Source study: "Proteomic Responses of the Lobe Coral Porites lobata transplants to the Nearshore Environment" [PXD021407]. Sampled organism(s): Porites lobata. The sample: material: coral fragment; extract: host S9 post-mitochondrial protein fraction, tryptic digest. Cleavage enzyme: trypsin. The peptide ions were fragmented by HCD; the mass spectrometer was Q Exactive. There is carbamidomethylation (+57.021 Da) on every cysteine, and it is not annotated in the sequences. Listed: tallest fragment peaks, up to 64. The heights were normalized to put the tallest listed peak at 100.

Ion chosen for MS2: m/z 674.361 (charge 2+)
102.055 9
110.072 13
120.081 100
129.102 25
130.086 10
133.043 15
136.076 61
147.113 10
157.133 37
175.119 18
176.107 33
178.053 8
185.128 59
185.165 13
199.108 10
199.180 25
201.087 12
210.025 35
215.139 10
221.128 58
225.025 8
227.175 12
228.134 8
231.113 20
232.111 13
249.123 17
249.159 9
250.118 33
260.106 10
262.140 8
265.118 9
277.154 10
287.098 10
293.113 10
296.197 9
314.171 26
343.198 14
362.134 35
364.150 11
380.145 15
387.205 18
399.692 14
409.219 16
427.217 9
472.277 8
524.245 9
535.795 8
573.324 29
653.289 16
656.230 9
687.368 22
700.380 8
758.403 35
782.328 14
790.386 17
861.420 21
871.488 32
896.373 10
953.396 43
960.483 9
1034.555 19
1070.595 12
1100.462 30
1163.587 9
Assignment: LAEYLANPTLDK
Estimated confidence: high, 99%
Other contenders: -
Molecular formula: C61H98N14O20 | Calculated monoisotopic mass: 1346.7082 Da | Matched intensity: 33% | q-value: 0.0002 | Taxon: Porites lobata | Order not fixed by the main ion series: L1-A2, P8-L10
Fragment ions: 102.055 [Imm-E] | 129.102 [y1-H2O] | 130.086 [y1-NH3] | 136.076 [Imm-Y] | 147.113 [y1] | 157.133 [a2] | 185.128 [b2] | 262.140 [y2] | 314.171 [b3] | 364.150 [internal-AEY] | 427.217 [internal-PTLD] | 573.324 [y5] | 687.368 [y6] | 758.403 [y7] | 871.488 [y8] | 1034.555 [y9] | 1163.587 [y10]